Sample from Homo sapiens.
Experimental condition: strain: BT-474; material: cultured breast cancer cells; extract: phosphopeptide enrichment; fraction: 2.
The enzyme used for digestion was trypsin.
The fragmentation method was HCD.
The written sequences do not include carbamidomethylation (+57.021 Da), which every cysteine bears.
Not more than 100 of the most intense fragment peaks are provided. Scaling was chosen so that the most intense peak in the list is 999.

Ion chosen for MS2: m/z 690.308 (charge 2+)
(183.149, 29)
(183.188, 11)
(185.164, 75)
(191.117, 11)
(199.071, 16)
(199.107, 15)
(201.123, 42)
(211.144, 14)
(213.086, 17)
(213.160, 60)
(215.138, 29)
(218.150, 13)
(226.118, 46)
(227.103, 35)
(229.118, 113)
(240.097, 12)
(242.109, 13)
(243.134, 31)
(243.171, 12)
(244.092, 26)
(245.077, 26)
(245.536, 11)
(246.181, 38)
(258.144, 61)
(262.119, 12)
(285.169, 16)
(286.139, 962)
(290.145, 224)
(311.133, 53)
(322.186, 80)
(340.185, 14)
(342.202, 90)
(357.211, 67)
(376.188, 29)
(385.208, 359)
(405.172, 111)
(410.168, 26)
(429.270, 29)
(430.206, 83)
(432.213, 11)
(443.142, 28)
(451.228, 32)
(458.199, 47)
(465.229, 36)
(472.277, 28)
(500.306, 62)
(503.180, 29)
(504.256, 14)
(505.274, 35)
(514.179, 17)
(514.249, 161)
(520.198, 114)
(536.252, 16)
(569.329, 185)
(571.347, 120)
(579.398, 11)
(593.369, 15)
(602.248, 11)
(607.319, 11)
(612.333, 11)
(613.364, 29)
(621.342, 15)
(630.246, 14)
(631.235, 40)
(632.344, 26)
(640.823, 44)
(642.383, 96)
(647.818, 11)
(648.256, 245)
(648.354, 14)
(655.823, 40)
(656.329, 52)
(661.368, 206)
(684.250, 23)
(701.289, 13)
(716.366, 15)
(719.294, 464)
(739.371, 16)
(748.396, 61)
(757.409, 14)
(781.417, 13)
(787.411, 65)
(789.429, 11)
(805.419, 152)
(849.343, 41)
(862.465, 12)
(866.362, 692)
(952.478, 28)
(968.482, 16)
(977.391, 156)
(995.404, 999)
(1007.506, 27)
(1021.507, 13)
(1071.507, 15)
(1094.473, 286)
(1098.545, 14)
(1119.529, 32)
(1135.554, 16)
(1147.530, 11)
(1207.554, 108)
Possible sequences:
* (carb)-ELVEFAQDDDR | 0.99
Mods: carbamylation on the N-terminus
Chemical formula: C57H86N16O24
Theoretical neutral mass: 1378.6001 Da
Cleavages seen: 9 of 10
Protein match: Clathrin interactor 1 (CLINT1, Q14677)
Protein's organism: Homo sapiens
Neutral mass: 1378.601 Da
Order taken from the database: D10-R11
Peak assignments: {"185.164": "LV-CO internal", "201.123": "VE-CO internal", "213.160": "LV internal", "229.118": "VE internal", "244.092": "QD internal", "258.144": "a2+", "286.139": "b2+", "290.145": "y2+", "342.202": "LVE internal", "357.211": "a3+", "376.188": "VEF internal", "385.208": "b3+", "405.172": "y3+", "514.249": "b4+", "520.198": "y4+", "630.246": "y5-H2O+", "631.235": "y5-NH3+", "648.256": "y5+", "701.289": "y6-H2O+", "719.294": "y6+", "849.343": "y7-NH3+", "866.362": "y7+", "977.391": "y8-H2O+", "995.404": "y8+", "1094.473": "y9+", "1207.554": "y10+"}